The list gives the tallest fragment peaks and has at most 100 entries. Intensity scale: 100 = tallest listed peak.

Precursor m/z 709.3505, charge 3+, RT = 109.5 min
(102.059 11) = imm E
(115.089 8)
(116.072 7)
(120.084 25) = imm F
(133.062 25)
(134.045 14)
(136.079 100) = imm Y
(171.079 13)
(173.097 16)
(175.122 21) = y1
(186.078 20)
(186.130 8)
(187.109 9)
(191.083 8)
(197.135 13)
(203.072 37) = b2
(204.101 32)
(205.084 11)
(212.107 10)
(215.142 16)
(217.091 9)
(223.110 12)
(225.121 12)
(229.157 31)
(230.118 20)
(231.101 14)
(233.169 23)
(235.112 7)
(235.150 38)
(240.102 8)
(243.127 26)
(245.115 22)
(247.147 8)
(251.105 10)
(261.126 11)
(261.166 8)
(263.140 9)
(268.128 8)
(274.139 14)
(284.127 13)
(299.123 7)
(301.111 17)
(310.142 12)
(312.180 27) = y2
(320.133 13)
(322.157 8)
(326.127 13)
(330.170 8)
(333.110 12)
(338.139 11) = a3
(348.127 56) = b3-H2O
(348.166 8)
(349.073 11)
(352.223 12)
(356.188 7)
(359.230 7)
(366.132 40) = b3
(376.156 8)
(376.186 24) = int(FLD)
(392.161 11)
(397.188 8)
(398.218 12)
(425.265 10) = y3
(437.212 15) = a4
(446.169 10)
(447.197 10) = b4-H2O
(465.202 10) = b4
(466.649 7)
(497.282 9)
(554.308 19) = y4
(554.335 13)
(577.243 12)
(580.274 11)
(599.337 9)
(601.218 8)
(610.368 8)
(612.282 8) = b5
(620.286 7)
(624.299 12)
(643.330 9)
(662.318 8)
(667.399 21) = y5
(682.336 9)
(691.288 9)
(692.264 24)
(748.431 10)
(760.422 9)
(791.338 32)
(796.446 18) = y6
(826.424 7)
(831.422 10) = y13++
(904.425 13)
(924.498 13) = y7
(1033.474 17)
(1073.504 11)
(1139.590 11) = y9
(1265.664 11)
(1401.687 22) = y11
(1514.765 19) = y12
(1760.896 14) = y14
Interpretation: DSYVFLDFTNQEIELHR
Conf.: firm
Modifications: none
Theoretical neutral mass: 2125.0116 Da
Mass error: +8.5 ppm
Bonds covered: 13 of 16
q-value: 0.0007
Measured neutral mass: 2125.030 Da
Order not fixed by the main ion series: D1-S2, D7-F8, T9-N10

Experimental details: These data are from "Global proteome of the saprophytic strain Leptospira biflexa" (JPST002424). Sample details: organism: Leptospira biflexa; strain: serovar Patoc strain Patoc 1 (Paris); fraction: gel section 11. Protein cleavage by trypsin. Mass spectrometer used: Q Exactive.